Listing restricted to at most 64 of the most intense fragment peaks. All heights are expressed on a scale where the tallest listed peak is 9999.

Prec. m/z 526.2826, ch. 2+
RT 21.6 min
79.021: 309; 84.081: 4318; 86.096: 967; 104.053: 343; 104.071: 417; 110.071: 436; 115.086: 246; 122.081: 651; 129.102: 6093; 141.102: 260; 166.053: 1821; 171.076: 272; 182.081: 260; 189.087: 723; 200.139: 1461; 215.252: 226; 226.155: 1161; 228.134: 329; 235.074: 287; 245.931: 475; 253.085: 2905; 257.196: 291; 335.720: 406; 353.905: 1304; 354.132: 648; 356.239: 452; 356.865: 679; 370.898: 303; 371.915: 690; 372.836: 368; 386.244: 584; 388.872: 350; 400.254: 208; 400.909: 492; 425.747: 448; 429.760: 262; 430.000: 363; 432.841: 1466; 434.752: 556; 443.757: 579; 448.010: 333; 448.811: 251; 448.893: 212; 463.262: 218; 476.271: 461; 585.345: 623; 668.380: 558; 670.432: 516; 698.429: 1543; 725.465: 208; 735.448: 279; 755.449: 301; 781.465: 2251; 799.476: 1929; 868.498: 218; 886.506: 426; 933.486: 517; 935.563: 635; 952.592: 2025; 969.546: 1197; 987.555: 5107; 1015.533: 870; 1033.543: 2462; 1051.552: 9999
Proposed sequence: RAKTQLTSM[Oxidation]
Probability correct: 99%
Mods: oxidation on M9
Elemental formula: C42H78N14O15S
Calculated monoisotopic mass: 1050.5492 Da
From protein: Mitochondrial-processing peptidase subunit alpha (PMPCA, Q10713)
Location: 426-434
Species: Homo sapiens
Observed mass: 1050.551 Da
Marked peaks:
79.021: 309 <n/a>; 84.081: 4318 <imm K-NH3>; 86.096: 967 <imm L/I>; 104.053: 343 <imm M>; 104.071: 417 <n/a>; 110.071: 436 <n/a>; 115.086: 246 <n/a>; 122.081: 651 <n/a>; 129.102: 6093 <n/a>; 141.102: 260 <n/a>; 166.053: 1821 <y1>; 171.076: 272 <n/a>; 182.081: 260 <n/a>; 189.087: 723 <y2-CH4SO>; 200.139: 1461 <n/a>; 215.252: 226 <n/a>; 226.155: 1161 <n/a>; 228.134: 329 <n/a>; 235.074: 287 <y2-H2O>; 245.931: 475 <n/a>; 253.085: 2905 <y2>; 257.196: 291 <n/a>; 335.720: 406 <n/a>; 353.905: 1304 <n/a>; 354.132: 648 <y3>; 356.239: 452 <b3>; 356.865: 679 <n/a>; 370.898: 303 <n/a>; 371.915: 690 <n/a>; 372.836: 368 <n/a>; 386.244: 584 <n/a>; 388.872: 350 <n/a>; 400.254: 208 <n/a>; 400.909: 492 <n/a>; 425.747: 448 <n/a>; 429.760: 262 <n/a>; 430.000: 363 <n/a>; 432.841: 1466 <n/a>; 434.752: 556 <b8-H2O²⁺>; 443.757: 579 <b8²⁺>; 448.010: 333 <n/a>; 448.811: 251 <n/a>; 448.893: 212 <n/a>; 463.262: 218 <n/a>; 476.271: 461 <n/a>; 585.345: 623 <b5>; 668.380: 558 <n/a>; 670.432: 516 <a6>; 698.429: 1543 <b6>; 725.465: 208 <n/a>; 735.448: 279 <n/a>; 755.449: 301 <n/a>; 781.465: 2251 <b7-H2O>; 799.476: 1929 <b7>; 868.498: 218 <b8-H2O>; 886.506: 426 <b8>; 933.486: 517 <n/a>; 935.563: 635 <n/a>; 952.592: 2025 <n/a>; 969.546: 1197 <n/a>; 987.555: 5107 <n/a>; 1015.533: 870 <n/a>; 1033.543: 2462 <n/a>; 1051.552: 9999 <precursor>

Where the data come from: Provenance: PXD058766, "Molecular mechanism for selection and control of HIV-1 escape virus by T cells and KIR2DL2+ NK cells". Species listed for the study: Homo sapiens and Human immunodeficiency virus 1. Recorded for this sample: strain: CD4.221-C*12:02; material: B lymphoblastoid cells; treatment: HIV-1 NL4-3 infection; genotype: virus wild type; time: 3 days post infection; extract: HLA class I peptides (W6/32 immunoprecipitation); fraction: odd fraction pool. Protease: none. MS used: Q Exactive HF.